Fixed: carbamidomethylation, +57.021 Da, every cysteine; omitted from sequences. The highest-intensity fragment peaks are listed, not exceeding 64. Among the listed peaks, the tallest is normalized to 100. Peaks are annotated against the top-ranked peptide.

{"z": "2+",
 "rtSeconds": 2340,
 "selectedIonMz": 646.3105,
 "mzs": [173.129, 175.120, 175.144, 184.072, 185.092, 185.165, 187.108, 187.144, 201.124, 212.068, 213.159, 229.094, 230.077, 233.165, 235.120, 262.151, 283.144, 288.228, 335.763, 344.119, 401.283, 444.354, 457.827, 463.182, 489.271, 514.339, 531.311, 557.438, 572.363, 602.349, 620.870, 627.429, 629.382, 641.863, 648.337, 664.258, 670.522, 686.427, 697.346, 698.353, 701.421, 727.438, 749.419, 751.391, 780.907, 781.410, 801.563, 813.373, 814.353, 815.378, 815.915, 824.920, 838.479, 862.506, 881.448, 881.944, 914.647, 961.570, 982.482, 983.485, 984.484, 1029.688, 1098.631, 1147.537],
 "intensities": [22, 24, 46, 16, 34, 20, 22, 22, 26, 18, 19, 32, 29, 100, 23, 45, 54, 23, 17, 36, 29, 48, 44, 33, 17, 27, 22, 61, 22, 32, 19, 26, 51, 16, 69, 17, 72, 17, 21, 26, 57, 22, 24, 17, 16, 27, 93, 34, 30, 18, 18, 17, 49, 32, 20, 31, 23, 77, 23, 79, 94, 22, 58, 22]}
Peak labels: 175.120 is y1 | 283.144 is a2
Peptide call: FYGLDMYGGLR
Certainty: possible
Precursor neutral mass: 1290.606 Da

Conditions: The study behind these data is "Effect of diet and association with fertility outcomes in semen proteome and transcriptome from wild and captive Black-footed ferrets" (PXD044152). Sample: Mustela nigripes. Sample conditions: material: semen (pooled by diet group); method: C18 nanoLC 60 min, Orbitrap Exploris 480, data-dependent acquisition. Proteins were cut into peptides with trypsin.